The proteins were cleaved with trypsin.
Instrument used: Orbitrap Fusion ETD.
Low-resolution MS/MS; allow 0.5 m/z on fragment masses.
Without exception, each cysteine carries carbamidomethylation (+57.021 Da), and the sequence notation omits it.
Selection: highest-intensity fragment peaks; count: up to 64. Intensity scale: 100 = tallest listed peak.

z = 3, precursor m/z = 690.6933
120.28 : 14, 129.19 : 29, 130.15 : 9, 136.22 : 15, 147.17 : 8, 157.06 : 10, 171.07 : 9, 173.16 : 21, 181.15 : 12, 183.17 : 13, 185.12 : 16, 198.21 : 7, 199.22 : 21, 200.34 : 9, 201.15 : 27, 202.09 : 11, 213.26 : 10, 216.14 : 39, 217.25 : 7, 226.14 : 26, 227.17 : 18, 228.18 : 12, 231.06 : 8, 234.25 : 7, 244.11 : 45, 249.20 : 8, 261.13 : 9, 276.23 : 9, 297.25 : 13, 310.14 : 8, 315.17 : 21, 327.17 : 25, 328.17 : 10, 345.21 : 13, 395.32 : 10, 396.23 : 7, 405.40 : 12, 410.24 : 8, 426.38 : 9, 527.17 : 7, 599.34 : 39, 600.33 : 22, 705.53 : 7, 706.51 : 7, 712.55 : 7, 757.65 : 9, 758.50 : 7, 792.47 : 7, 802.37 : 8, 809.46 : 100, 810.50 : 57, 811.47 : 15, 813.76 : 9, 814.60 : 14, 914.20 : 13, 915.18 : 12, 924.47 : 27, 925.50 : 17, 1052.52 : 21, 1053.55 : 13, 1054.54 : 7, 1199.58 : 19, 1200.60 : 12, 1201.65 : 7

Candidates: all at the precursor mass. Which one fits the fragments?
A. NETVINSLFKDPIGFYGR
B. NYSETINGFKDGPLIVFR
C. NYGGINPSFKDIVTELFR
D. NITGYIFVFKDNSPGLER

Pick A, NETVINSLFKDPIGFYGR.

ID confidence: 0.99
Peak identities: 395.32 y3, 198.21 y3^2, 599.34 y5, 712.55 y6, 809.46 y7, 405.40 y7^2, 924.47 y8, 1052.52 y9, 527.17 y9^2, 1199.58 y10, 757.65 y13^2, 914.20 y16^2, 244.11 b2, 345.21 b3, 157.06 y1-H2O, 792.47 y7-NH3, 226.14 b2-H2O, 327.17 b3-H2O, 216.14 a2, 136.22 Imm-Y, 810.50 y7 iso1, 925.50 y8 iso1, 1053.55 y9 iso1, 1200.60 y10 iso1